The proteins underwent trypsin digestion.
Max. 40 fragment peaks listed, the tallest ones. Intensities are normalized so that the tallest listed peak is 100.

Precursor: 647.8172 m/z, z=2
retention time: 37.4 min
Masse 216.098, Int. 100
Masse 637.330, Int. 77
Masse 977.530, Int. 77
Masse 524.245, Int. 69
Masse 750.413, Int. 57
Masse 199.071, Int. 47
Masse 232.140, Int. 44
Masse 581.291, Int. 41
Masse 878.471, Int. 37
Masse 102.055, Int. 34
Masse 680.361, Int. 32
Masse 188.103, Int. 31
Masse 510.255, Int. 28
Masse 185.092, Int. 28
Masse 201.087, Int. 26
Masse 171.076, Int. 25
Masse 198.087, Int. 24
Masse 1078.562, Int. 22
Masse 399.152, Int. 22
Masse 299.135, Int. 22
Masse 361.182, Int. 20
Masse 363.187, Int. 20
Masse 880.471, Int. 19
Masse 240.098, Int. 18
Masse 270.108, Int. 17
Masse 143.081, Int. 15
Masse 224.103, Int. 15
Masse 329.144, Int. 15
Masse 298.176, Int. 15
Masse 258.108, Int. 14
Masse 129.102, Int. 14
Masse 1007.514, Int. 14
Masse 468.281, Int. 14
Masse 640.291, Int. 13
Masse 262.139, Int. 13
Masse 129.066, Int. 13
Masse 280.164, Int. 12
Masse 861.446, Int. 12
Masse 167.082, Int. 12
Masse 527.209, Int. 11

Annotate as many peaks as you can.
y2: 232.140
y3: 361.182
y4: 524.245
y5: 637.330
y6: 750.413
y7: 878.471
y8: 1007.514
y7-NH3: 861.446
b2-H2O: 199.071
b3-H2O: 270.108
b4-H2O: 399.152
b5-H2O: 527.209
b6-H2O: 640.291
a1: 102.055
internal AE: 201.087
internal EQ-H2O: 240.098
internal EQ: 258.108
internal AEQ: 329.144

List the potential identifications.
ESAEQLLYEGR - very strong, 99%
Probably co-isolated: NTTPSIVAFTDK, 2+, precursor 647.34. Ions: b2 216.098, y2 262.139, y3 363.187, y4 510.255, y5 581.291, y6 680.361, y8 880.471, y9 977.530